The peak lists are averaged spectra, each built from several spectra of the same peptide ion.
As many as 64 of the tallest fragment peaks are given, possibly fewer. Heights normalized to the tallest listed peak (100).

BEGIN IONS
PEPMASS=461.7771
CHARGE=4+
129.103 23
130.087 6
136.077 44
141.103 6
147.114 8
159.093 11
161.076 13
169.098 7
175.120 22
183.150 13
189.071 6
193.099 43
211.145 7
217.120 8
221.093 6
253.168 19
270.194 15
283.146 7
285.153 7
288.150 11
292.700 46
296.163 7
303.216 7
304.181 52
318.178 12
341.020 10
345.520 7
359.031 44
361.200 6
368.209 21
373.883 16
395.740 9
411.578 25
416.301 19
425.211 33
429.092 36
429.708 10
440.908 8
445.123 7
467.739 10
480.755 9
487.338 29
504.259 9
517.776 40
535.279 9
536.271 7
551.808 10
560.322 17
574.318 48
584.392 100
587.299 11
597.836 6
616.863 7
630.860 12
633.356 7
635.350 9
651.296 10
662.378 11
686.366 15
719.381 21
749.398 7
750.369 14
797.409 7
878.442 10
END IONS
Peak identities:
  175.120 y1
  303.216 y2
  416.301 y3
  487.338 y4
  584.392 y5
  292.700 y5++
  270.194 b2
  662.378 b6
  395.740 b7++
  517.776 b9++
  345.520 b9+++
  574.318 b10++
  630.860 b11++
  253.168 b2-NH3
Interpretation: LRPGTHKEDILPALKR, probability 0.99
Modified residues: none | Chemical formula: C82H142N26O22 | Intensity explained: 35% | Cleavages seen: 10 of 15 | Taxon: Escherichia coli

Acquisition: Species: Escherichia coli. Spectra were acquired by HCD fragmentation.